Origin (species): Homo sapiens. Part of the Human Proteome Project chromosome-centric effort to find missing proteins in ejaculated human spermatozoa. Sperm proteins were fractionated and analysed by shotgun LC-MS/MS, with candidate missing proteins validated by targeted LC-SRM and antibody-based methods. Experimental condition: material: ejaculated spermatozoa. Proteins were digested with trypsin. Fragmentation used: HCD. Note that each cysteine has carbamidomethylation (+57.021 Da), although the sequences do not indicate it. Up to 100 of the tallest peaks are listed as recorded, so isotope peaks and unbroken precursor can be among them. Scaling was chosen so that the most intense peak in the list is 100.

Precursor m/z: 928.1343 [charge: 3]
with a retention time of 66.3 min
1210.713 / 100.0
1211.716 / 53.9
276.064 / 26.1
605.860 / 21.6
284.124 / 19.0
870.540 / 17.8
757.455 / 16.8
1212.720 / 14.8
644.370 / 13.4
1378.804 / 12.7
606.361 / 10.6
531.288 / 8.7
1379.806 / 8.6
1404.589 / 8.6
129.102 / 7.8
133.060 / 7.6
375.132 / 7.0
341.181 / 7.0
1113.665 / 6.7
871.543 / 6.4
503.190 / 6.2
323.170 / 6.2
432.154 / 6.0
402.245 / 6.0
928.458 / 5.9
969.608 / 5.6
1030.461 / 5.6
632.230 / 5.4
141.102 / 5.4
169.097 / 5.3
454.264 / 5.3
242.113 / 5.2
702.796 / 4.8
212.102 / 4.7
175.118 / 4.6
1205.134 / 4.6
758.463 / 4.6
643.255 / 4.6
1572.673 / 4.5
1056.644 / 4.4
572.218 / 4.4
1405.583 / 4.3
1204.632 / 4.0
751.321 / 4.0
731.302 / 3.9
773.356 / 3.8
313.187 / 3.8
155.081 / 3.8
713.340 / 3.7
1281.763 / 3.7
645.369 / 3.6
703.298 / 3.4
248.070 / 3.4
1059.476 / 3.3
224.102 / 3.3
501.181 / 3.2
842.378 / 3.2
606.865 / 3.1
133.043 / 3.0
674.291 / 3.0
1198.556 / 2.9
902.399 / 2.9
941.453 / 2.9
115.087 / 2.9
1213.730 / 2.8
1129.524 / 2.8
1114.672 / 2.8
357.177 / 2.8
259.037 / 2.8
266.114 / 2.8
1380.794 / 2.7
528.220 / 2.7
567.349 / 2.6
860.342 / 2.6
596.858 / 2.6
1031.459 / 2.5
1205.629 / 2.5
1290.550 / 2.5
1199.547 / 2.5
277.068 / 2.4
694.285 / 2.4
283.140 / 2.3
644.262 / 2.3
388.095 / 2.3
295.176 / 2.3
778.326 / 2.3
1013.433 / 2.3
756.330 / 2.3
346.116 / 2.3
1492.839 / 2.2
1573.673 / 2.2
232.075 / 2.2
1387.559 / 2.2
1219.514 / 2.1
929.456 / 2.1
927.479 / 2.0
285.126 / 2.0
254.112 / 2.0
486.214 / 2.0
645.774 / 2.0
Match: DCVGAEVEKACANPAPGSVILLENLR
Est. probability: 99%
Alternative assignments: n/a
Modified residues: only the fixed ones; Monoisotopic mass: 2781.3789 Da; Precursor error: +0.8 ppm; Explained intensity: 80%; From protein: Phosphoglycerate kinase 2 (PGK2, P07205); Location: 98-123; Protein's organism: Homo sapiens; Observed mass: 2781.381 Da
Peak identities: y11 = 1210.71 | y11 isotope = 1211.72 | b2 = 276.06 | y11++ = 605.86 | y7 = 870.54 | y6 = 757.46 | y11 2nd isotope = 1212.72 | y5 = 644.37 | y13 = 1378.80 | y11++ isotope = 606.36 | y4 = 531.29 | y13 isotope = 1379.81 | b13 = 1404.59 | b3 = 375.13 | int PGSV = 341.18 | y10 = 1113.67 | y7 isotope = 871.54 | b5 = 503.19 | int PAPG = 323.17 | b4 = 432.15 | y3 = 402.25 | y8 = 969.61 | b6 = 632.23 | int PA-CO = 141.10 | int PA = 169.10 | int PGSVI = 454.26 | int PGS = 242.11 | b13++ = 702.80 | int NP = 212.10 | y1 = 175.12 | y23++ isotope = 1205.13 | y6 isotope = 758.46 | b15 = 1572.67 | y9 = 1056.64 | b13 isotope = 1405.58 | y23++ = 1204.63 | b14++ = 751.32 | b7 = 731.30 | int PG = 155.08 | y5 isotope = 645.37 | b13++ isotope = 703.30 | a2 = 248.07 | b10 = 1059.48 | int PGS-H2O = 224.10 | y11++ 2nd isotope = 606.87 | imm C(cam) = 133.04 | y11 3rd isotope = 1213.73 | y10 isotope = 1114.67 | int LEN = 357.18 | int PGSVIL = 567.35 | b8 = 860.34 | y11-H2O++ = 596.86 | y23++ 2nd isotope = 1205.63 | b12 = 1290.55 | b2 isotope = 277.07 | b13-NH3++ = 694.29 | int ANP = 283.14 | b15-NH3++ = 778.33 | int CAN = 346.12 | y14 = 1492.84 | b15 isotope = 1573.67 | int AC = 232.08 | b13-NH3 = 1387.56 | b11 = 1219.51 | b9-NH3++ = 486.21 | b12++ = 645.77